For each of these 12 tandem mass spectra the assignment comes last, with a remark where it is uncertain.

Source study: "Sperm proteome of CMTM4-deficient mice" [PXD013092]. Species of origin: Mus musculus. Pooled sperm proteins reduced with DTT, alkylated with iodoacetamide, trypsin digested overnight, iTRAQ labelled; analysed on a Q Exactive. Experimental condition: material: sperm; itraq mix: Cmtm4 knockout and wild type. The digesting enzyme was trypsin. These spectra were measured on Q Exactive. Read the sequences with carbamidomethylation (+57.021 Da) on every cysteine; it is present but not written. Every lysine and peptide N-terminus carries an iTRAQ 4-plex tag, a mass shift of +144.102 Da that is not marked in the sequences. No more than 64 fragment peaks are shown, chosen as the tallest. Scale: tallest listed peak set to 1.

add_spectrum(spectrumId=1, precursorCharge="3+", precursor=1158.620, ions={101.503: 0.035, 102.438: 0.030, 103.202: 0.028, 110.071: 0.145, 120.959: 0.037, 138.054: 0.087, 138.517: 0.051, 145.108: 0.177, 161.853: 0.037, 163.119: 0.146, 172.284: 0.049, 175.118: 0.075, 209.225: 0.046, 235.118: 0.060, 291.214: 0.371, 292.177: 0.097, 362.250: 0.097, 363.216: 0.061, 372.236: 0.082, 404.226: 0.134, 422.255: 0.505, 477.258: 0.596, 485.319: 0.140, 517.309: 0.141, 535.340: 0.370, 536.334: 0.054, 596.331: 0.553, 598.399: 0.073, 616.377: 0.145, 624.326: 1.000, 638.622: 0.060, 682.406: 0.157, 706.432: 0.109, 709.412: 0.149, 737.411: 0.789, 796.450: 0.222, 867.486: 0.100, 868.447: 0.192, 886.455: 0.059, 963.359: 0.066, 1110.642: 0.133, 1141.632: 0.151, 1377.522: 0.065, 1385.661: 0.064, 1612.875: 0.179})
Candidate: not identified
Measured neutral mass: 3472.838 Da

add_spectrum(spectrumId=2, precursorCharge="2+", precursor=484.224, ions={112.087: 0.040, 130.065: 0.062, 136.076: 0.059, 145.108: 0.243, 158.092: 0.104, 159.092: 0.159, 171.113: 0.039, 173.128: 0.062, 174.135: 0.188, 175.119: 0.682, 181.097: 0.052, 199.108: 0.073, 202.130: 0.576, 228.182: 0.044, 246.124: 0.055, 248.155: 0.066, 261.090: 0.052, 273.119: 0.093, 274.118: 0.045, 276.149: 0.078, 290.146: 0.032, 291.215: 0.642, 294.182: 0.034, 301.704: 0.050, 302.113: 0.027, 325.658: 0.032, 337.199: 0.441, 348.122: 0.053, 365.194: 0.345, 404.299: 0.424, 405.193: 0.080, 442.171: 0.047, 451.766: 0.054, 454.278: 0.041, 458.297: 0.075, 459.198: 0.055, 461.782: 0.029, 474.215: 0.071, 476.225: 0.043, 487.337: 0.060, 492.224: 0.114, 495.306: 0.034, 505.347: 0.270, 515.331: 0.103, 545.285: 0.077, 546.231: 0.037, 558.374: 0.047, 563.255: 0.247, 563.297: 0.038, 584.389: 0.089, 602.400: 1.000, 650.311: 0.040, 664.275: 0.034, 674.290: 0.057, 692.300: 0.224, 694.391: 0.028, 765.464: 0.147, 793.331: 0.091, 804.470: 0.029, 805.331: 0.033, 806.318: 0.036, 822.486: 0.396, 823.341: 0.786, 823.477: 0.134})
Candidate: no reliable match
Measured neutral mass: 966.433 Da

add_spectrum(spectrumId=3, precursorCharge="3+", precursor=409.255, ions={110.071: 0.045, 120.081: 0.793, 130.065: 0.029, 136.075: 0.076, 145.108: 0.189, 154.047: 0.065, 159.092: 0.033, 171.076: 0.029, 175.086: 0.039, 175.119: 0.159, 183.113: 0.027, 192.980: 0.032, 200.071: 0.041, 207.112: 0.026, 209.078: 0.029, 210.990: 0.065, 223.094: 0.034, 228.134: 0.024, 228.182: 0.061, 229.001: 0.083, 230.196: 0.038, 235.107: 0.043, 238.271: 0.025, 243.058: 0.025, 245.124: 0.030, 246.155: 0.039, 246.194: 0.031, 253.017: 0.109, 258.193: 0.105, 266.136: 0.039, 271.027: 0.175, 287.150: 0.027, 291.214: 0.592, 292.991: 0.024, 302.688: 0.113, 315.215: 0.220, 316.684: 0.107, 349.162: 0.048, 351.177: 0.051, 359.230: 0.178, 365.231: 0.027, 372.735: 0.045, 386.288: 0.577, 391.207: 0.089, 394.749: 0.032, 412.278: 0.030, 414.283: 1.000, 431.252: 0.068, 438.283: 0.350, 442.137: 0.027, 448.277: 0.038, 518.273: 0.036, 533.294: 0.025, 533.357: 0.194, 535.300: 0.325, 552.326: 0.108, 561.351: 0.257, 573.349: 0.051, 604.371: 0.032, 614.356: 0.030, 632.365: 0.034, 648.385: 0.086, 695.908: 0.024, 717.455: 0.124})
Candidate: LGVFLNFK (0.95)
Monoisotopic mass: 1224.7474 Da | Share of listed intensity explained: 65% | Measured neutral mass: 1224.743 Da
Peaks accounted for:
m/z 120.08: immonium F
m/z 145.11: intact tag
m/z 228.13: int. LN
m/z 230.20: a1
m/z 258.19: b1
m/z 291.21: y1
m/z 315.22: b2
m/z 386.29: a3
m/z 414.28: b3
m/z 438.28: y2
m/z 533.36: a4
m/z 535.30: y3-NH3
m/z 552.33: y3
m/z 561.35: b4
m/z 648.39: y4-NH3

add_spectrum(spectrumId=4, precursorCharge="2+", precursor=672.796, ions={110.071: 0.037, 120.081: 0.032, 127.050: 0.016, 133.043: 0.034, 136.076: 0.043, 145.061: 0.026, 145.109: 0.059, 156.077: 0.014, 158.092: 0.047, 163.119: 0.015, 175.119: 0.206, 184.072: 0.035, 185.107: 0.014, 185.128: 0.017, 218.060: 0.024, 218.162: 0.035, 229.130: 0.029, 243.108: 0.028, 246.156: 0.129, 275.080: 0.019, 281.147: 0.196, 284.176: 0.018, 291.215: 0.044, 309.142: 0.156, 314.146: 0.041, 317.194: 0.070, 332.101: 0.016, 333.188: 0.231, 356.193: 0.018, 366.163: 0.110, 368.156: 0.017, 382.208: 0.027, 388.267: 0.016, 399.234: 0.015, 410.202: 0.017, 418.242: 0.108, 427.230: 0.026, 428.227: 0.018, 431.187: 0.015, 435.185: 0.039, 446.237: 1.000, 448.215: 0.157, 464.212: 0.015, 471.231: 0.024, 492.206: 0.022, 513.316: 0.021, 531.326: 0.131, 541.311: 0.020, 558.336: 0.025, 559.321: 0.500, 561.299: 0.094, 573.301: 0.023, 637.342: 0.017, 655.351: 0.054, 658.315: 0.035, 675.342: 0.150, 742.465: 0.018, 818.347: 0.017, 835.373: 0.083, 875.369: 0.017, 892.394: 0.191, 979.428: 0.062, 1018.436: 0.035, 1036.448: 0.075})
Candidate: unassigned
Measured neutral mass: 1343.577 Da

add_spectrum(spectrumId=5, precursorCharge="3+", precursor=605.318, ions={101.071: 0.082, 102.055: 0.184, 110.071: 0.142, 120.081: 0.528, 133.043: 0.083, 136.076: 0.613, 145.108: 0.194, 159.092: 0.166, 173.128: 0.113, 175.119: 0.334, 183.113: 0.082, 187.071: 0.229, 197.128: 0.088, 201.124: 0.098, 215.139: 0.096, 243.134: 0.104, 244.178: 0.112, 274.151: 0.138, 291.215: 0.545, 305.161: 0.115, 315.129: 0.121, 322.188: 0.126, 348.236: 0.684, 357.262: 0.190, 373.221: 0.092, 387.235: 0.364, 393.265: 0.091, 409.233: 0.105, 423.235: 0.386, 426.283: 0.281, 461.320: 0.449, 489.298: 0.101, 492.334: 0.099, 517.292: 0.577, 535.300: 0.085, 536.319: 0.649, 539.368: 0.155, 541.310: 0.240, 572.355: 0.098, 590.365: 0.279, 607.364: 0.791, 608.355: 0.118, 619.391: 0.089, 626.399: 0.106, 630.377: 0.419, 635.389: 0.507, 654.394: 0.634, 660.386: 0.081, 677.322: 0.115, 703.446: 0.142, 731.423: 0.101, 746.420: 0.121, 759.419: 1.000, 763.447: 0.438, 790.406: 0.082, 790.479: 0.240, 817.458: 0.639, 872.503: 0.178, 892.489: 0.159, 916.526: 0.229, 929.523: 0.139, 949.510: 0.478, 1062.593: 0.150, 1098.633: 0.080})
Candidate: unassigned
Measured neutral mass: 1812.932 Da

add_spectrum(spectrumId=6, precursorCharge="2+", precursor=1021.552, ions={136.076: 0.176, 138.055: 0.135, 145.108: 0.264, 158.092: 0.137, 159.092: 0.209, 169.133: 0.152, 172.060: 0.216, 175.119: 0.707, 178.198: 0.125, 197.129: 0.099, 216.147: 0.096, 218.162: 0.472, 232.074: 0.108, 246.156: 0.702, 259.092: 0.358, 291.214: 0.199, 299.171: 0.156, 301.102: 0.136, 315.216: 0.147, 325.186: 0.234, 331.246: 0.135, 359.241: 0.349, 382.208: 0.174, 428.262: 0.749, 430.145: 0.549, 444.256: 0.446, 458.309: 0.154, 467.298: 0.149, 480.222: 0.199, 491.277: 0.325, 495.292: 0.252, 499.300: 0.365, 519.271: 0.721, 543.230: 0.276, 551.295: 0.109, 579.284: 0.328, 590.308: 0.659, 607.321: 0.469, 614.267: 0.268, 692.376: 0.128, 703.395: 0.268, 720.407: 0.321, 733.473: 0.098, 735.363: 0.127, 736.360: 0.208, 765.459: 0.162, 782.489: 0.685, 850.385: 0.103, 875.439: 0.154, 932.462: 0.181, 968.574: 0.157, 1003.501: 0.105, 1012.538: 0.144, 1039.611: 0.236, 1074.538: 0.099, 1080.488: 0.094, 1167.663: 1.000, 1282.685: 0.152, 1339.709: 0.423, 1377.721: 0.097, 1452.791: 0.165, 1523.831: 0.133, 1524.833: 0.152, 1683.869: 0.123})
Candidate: unknown
Measured neutral mass: 2041.089 Da

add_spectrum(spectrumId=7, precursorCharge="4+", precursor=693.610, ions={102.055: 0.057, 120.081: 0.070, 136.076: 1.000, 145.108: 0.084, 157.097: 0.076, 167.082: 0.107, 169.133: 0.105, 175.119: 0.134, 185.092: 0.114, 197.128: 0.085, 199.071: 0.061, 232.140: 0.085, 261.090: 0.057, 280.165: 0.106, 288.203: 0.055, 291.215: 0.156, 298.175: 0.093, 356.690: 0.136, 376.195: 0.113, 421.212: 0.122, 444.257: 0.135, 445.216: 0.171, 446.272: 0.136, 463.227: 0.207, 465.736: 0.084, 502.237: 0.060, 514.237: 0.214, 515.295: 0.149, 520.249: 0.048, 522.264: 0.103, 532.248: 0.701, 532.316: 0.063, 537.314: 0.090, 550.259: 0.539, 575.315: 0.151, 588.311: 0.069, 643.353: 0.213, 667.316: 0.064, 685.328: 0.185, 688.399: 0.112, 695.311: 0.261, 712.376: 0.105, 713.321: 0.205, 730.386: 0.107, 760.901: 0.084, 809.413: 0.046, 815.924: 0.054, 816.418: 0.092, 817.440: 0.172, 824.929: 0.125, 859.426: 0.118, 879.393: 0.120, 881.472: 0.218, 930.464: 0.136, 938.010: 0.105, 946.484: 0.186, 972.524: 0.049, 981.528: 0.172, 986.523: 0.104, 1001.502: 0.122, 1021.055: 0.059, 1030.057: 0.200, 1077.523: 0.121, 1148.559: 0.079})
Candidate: unassigned
Measured neutral mass: 2770.411 Da

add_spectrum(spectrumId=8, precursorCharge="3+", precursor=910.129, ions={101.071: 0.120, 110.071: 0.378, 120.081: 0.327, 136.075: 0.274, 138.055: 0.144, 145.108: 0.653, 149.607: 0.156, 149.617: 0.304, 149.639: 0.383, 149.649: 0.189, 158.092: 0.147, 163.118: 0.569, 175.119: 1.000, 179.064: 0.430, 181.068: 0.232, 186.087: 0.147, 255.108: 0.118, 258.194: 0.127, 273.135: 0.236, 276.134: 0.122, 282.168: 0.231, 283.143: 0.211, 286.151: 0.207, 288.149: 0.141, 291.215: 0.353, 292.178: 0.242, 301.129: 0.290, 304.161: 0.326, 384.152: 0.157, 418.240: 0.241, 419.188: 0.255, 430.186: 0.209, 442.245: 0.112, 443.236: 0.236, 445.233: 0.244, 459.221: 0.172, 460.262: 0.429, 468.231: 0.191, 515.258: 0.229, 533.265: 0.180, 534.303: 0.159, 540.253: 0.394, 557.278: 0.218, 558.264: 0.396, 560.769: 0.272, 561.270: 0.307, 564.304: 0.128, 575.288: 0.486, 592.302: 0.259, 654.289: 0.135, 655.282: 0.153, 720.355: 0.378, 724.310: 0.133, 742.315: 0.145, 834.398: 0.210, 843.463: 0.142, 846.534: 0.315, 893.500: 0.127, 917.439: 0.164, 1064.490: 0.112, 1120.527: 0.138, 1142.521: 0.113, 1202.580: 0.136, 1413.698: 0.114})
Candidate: no confident match
Measured neutral mass: 2727.365 Da

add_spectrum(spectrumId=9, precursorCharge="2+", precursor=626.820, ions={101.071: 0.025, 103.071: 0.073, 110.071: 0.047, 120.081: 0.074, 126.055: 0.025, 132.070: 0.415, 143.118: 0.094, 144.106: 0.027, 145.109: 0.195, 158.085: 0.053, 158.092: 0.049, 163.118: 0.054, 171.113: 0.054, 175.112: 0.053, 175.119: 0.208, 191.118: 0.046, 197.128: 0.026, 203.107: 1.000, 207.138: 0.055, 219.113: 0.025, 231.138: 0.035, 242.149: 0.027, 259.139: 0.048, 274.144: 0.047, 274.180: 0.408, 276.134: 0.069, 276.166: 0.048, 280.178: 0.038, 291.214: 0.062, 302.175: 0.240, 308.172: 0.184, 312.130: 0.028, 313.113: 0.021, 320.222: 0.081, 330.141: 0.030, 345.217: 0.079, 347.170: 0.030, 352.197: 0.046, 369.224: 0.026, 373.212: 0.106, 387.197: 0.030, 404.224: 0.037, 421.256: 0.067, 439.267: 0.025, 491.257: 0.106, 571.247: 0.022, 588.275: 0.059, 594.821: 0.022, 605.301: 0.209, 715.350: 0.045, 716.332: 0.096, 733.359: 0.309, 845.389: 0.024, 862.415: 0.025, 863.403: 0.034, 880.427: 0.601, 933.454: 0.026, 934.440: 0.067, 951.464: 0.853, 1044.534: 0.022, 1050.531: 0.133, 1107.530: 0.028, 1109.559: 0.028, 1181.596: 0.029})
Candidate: unidentified
Measured neutral mass: 1251.625 Da

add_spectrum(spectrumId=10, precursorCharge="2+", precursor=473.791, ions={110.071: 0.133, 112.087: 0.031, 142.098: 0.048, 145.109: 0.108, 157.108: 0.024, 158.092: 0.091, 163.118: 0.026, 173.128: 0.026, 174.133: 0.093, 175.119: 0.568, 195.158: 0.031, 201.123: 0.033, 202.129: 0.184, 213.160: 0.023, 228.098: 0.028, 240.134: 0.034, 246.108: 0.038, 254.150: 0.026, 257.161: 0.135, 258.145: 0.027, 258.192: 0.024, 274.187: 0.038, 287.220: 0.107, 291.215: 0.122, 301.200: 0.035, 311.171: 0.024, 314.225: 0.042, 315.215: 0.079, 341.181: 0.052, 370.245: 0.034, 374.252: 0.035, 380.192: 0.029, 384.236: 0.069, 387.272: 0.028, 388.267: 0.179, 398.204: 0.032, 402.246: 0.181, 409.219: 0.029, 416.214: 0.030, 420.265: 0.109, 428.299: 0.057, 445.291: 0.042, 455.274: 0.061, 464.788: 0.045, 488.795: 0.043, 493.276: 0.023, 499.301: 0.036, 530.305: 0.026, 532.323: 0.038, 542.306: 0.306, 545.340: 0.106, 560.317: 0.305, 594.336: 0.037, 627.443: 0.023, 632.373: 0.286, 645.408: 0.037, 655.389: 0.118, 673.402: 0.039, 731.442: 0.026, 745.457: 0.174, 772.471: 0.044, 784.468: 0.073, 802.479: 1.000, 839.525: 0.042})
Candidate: not identified
Measured neutral mass: 945.567 Da

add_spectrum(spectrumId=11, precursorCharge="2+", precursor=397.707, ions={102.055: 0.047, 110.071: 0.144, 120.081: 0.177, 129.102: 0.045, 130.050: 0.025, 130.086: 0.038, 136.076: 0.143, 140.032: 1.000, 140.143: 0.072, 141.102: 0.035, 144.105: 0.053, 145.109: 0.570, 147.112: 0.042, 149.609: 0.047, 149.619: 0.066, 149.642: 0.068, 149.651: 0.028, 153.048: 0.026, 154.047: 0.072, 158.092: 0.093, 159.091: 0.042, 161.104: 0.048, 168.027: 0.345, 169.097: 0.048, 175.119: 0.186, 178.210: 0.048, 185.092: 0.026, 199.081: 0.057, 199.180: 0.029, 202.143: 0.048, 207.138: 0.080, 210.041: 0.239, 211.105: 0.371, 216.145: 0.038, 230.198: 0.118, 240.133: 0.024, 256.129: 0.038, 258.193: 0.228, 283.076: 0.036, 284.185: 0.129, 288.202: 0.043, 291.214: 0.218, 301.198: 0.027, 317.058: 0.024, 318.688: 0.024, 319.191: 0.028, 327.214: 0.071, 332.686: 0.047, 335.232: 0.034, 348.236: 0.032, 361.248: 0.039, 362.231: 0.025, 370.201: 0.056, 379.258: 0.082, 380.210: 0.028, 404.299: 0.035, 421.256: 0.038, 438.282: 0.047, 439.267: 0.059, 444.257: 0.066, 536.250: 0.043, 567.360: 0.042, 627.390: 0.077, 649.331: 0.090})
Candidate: unknown
Measured neutral mass: 793.399 Da

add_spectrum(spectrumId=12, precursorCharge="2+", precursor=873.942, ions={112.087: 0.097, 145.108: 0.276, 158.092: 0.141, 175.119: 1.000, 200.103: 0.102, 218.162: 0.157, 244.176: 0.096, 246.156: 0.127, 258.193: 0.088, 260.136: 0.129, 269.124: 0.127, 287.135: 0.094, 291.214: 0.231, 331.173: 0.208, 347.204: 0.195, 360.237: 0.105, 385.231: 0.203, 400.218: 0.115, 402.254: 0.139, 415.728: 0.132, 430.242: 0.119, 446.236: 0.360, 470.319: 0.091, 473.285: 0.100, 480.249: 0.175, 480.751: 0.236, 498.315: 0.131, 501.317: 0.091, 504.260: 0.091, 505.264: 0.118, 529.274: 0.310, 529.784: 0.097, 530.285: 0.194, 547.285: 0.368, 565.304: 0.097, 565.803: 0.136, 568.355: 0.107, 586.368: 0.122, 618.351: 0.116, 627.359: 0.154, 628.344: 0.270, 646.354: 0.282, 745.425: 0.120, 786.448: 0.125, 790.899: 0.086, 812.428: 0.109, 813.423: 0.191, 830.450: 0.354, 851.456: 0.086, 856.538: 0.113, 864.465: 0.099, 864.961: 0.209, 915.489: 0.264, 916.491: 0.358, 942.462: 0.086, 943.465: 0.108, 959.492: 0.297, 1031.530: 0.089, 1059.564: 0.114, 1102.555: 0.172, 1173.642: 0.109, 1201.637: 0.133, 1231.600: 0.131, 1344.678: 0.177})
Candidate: no confident match
Measured neutral mass: 1745.869 Da